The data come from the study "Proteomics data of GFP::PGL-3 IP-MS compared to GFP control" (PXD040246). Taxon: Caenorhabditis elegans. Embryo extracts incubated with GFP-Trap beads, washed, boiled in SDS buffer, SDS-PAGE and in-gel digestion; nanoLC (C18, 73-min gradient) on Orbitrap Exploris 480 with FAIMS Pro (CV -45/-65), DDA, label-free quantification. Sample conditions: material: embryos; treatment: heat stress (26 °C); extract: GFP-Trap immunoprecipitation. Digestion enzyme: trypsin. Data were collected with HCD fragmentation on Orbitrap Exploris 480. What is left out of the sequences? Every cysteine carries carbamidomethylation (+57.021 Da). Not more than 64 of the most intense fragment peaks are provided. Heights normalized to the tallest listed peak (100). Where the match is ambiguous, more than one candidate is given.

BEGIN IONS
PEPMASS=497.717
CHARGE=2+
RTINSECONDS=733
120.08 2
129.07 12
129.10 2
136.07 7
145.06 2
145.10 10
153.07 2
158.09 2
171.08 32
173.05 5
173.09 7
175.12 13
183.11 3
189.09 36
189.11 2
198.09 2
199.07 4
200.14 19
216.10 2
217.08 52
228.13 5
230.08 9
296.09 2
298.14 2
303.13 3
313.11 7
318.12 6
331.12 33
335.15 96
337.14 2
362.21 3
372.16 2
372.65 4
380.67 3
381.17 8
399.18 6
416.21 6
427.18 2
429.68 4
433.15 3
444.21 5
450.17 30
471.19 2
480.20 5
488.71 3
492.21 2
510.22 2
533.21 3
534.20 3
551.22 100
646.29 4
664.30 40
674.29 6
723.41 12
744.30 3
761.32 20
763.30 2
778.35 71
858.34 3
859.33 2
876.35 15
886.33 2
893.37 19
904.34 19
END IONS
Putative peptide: TDNLTDCR 99%
Modifications: only the fixed ones; Molecular formula: C37H63N13O17S; Calculated monoisotopic mass: 993.4186 Da; Bonds covered: 7 of 7; Protein match: Actin-depolymerizing factor 1, isoforms a/b (F53E2.2, Q07750); Protein positions: 74-81; Neutral mass: 993.419 Da
Matched peaks: 551.22 -> y4; 335.15 -> y2; 778.35 -> y6; 217.08 -> b2; 664.30 -> y5; 189.09 -> a2; 331.12 -> b3; 450.17 -> y3; 761.32 -> y6-NH3; 893.37 -> y7; 200.14 -> internal-NL-CO; 876.35 -> y7-NH3; 175.12 -> y1; 230.08 -> internal-DN; 313.11 -> b3-H2O; 318.12 -> y2-NH3; 416.21 -> a4; 444.21 -> b4; 228.13 -> internal-NL; 199.07 -> b2-H2O; 646.29 -> y5-H2O; 533.21 -> y4-H2O; 380.67 -> y6-H2O^2; 534.20 -> y4-NH3; 433.15 -> y3-NH3; 303.13 -> a3; 488.71 -> parent-H2O^2; 427.18 -> b4-NH3; 158.09 -> y1-NH3